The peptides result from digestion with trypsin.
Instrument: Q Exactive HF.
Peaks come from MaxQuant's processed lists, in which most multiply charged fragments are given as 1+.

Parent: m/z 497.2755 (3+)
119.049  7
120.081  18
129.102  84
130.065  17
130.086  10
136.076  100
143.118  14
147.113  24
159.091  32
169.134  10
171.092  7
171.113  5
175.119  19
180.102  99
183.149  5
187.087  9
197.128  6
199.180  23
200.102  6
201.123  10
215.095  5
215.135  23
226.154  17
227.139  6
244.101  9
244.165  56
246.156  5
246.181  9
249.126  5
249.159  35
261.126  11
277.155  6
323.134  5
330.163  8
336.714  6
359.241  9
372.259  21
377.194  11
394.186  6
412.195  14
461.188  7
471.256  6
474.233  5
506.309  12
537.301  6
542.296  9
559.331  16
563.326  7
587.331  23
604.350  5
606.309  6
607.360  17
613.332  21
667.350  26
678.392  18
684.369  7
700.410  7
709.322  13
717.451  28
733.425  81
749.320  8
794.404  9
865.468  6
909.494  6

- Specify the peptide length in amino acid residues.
  Peptide length = 14 residues.

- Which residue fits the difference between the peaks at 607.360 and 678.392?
  They sit 71.032 apart, and that matches alanine (A) (residue mass 71.037).

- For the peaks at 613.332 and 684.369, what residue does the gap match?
  The distance between the peaks is 71.037, which fits the residue mass of alanine (A), 71.037.

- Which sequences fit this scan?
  {"KENVAAAQATFLAR": "99%"}

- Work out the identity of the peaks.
  - immonium F, 120.08
- y1, 175.12
- y2, 246.16
- y3, 359.24
- b4, 471.26
- y4, 506.31
- b5, 542.30
- y5, 607.36
- b6, 613.33
- b7-NH3, 667.35
- y6, 678.39
- b7, 684.37

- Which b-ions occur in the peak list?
  b4, b5, b6 and b7.

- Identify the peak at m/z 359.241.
  You are looking at y3 at m/z 359.241, which corresponds to the last 3 residues (LAR), charge 1+.

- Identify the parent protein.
  Fructose-bisphosphate aldolase (LOC100832935, I1GXE4), residues 313 to 326.